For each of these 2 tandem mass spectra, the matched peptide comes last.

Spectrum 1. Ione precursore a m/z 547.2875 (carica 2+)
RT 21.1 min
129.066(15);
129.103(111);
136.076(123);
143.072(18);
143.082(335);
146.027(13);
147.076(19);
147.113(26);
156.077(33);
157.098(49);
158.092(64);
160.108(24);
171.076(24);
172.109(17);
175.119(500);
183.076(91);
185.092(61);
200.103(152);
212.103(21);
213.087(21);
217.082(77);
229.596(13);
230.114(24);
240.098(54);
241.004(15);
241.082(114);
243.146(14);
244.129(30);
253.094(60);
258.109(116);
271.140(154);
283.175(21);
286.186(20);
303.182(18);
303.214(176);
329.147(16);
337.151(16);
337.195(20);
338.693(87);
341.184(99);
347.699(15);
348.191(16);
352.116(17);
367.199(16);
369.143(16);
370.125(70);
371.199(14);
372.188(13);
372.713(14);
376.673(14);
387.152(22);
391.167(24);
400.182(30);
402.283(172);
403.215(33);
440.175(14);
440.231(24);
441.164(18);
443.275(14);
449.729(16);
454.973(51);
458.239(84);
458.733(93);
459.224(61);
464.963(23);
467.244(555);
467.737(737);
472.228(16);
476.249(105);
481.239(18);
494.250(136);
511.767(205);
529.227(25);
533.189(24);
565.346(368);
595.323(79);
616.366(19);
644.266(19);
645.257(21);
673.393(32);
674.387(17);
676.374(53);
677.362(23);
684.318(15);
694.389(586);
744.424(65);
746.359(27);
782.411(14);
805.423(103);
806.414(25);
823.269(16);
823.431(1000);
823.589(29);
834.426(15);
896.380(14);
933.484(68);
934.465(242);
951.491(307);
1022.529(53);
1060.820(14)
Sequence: AAQEEYVKR
Confidence: 0.99
Bonds covered: 8 of 8 | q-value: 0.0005 | Species: Homo sapiens
Peak annotations:
m/z 823.431: y6
m/z 467.737: y7-NH3++
m/z 694.389: y5
m/z 467.244: y7-H2O++
m/z 175.119: y1
m/z 565.346: y4
m/z 143.082: b2
m/z 951.491: y7
m/z 934.465: y7-NH3
m/z 511.767: y8++
m/z 303.214: y2
m/z 402.283: y3
m/z 271.140: b3
m/z 200.103: internal-AQ
m/z 136.076: imm Y
m/z 258.109: internal-QE
m/z 476.249: y7++
m/z 805.423: y6-H2O
m/z 338.693: y5-H2O++
m/z 933.484: y7-H2O
m/z 158.092: y1-NH3
m/z 240.098: internal-QE-H2O
m/z 676.374: y5-H2O
m/z 1022.529: y8
m/z 403.215: y6-H2O++
m/z 400.182: b4
m/z 529.227: b5
m/z 230.114: internal-QE-CO
m/z 677.362: y5-NH3
m/z 387.152: internal-QEE
m/z 283.175: y4++
m/z 286.186: y2-NH3
m/z 172.109: internal-AQ-CO
m/z 329.147: internal-AQE
m/z 369.143: internal-QEE-H2O
m/z 347.699: y5++
m/z 243.146: a3
m/z 372.188: a4

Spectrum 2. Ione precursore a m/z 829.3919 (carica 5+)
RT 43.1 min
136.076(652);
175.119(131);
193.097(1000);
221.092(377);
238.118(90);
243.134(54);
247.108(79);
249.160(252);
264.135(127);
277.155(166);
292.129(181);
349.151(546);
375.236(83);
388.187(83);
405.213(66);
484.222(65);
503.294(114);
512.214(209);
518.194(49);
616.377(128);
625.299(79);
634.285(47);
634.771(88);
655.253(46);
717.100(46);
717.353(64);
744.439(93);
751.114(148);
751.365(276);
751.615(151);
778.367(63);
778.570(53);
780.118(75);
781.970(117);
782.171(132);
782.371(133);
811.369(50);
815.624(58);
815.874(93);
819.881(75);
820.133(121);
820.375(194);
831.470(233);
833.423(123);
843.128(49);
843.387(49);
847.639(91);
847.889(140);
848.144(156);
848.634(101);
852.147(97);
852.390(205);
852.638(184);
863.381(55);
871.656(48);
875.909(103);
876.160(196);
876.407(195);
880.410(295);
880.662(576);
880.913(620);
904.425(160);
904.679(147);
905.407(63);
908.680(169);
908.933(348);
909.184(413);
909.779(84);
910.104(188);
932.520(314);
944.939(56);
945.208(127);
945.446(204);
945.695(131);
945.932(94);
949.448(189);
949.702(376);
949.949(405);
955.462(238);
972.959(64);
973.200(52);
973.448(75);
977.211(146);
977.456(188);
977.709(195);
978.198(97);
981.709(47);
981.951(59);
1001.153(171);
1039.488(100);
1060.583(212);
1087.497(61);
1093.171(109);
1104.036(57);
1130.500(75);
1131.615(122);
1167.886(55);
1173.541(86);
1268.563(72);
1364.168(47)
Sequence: GYQYILEC(+57.02)DHHGGDYKHWREWGSHAQTSQIQSIR
Confidence: 0.99
Bonds covered: 20 of 33 | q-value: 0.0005 | Species: Homo sapiens
Peak annotations:
m/z 193.097: a2
m/z 136.076: imm Y
m/z 349.151: b3
m/z 221.092: b2
m/z 932.520: y8
m/z 955.462: y24+++
m/z 831.470: y7
m/z 1060.583: y9
m/z 512.214: b4
m/z 1001.153: y25+++
m/z 175.119: y1
m/z 616.377: y5
m/z 833.423: y20+++
m/z 1131.615: y10
m/z 503.294: y4
m/z 1039.488: y26+++
m/z 744.439: y6
m/z 1173.541: y29+++
m/z 909.779: y23+++
m/z 375.236: y3
m/z 625.299: b5
m/z 1130.500: b18++
m/z 405.213: internal-QYI
m/z 484.222: a4
m/z 1104.036: y18++
m/z 518.194: internal-LEC(+57.02)D
m/z 1364.168: y23++

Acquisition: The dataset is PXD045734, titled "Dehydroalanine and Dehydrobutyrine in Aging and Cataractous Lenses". The sample originates from Homo sapiens. Recorded for this sample: material: lens fiber cells; extract: urea-insoluble fraction; lens region: cortex. The proteins were cleaved with trypsin. Note that the data were acquired on Q Exactive with HCD fragmentation.